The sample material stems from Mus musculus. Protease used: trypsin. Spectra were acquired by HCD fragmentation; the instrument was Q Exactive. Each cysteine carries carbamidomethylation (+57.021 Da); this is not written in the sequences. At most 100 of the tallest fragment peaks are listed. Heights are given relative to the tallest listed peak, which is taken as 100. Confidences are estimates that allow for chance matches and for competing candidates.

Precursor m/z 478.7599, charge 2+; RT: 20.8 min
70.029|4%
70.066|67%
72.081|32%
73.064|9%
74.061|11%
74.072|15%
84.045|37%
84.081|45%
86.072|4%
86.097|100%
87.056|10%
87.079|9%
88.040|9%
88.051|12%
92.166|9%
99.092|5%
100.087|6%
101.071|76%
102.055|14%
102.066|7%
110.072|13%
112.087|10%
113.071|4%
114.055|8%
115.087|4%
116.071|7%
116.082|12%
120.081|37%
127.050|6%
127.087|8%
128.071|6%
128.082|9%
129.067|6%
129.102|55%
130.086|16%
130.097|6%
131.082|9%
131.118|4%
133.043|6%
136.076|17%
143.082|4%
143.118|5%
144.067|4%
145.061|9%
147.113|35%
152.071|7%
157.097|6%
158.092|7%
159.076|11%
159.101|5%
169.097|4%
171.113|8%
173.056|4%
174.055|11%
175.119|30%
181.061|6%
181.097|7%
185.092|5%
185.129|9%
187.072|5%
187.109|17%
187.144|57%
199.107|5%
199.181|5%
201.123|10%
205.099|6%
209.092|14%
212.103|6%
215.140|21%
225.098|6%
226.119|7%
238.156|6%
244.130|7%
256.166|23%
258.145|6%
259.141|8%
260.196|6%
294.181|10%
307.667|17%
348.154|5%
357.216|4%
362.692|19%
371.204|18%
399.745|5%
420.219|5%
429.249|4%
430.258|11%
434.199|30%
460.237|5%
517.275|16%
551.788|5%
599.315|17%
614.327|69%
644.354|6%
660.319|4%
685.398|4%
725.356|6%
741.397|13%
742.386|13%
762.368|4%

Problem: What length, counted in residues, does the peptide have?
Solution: 9 residues.

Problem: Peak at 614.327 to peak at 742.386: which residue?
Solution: A difference of 128.059 is observed; it matches glutamine (Q), residue mass 128.059.

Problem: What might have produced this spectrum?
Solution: TLQPPASSR [99%]

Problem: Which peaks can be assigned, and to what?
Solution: 70.066 -> imm P | 74.061 -> a1 | 84.045 -> imm Q-NH3 | 86.097 -> imm L/I | 101.071 -> imm Q | 112.087 -> imm R-NH3 | 158.092 -> y1-NH3 | 175.119 -> y1 | 187.144 -> a2 | 215.140 -> b2 | 259.141 -> y5 2+ | 307.667 -> y6 2+ | 362.692 -> y7-H2O 2+ | 420.219 -> y4 | 517.275 -> y5 | 614.327 -> y6 | 725.356 -> y7-NH3 | 742.386 -> y7

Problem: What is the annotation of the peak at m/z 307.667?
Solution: m/z 307.667 is y6 2+: the last 6 residues (PPASSR), charge 2+.

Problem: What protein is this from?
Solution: Neurosecretory protein VGF (Vgf, Q0VGU4), residues 556 to 564.

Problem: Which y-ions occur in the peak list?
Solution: y1, y4, y5, y6 and y7.

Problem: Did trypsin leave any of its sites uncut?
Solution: None present.